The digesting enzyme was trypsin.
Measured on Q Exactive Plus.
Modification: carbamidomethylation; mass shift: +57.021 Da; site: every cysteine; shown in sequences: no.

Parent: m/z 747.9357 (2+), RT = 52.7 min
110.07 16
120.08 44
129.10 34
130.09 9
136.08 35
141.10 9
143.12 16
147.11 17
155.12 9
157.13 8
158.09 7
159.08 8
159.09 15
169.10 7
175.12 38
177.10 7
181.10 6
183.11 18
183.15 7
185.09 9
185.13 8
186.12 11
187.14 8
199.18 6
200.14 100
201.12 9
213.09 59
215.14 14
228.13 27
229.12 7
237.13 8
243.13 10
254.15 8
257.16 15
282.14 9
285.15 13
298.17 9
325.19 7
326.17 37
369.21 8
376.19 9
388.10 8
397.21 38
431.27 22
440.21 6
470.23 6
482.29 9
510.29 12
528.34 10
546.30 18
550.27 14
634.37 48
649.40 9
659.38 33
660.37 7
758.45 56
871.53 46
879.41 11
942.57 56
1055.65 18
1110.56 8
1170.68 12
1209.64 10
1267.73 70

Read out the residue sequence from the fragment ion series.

The precursor is at m/z 747.9357, its charge is 2+, and its neutral mass is 1493.857 Da.

The y series is read from the C-terminus and starts from water plus a proton (19.018):
y1 175.12: +156.10 = R
y3 431.27: +256.15 = a gap that may be K + Q (this step gives no order)
y4 546.30: +115.03 = D
y5 659.38: +113.08 = L/I
y6 758.45: +99.07 = V
y7 871.53: +113.08 = L/I
y8 942.57: +71.04 = A
y9 1055.65: +113.08 = L/I
y10 1170.68: +115.03 = D
y11 1267.73: +97.05 = P
From the final y ion to the whole peptide (MH+): 227.13 = a gap that may be A + R, or L/I + N, or Q + V (this step gives no order)

b ions: N-terminus first, starting mass one proton (1.007):
b2 228.13: +227.12 = a gap that may be A + R, or L/I + N, or Q + V (this step gives no order)
b3 325.19: +97.06 = P
b4 440.21: +115.02 = D

Putting the steps together: <gap 227.12>PDLALVLD<gap 256.15>R. This is not a full sequence. L stands for leucine or isoleucine, which have the same mass.

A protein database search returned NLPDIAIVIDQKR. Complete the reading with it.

227.12: NL, 227.127 by calculation
256.15: QK, 256.154 by calculation
Peptide mass: 1493.857 Da (calculated).

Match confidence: almost certain, 99%
Ion assignments: 200.14 is a2+ | 1267.73 is y11+ | 213.09 is int. PD | 758.45 is y6+ | 942.57 is y8+ | 634.37 is y11++ | 871.53 is y7+ | 397.21 is int. PDIA | 175.12 is y1+ | 326.17 is int. LPD | 659.38 is y5+ | 228.13 is b2+ | 431.27 is y3+ | 1055.65 is y9+ | 546.30 is y4+ | 257.16 is int. QK | 1170.68 is y10+ | 510.29 is int. PDIAI | 185.09 is int. PD-CO | 201.12 is int. DI-CO | 157.13 is int. IA-CO | 185.13 is int. IA | 229.12 is int. DI | 325.19 is b3+ | 158.09 is y1-NH3+ | 440.21 is b4+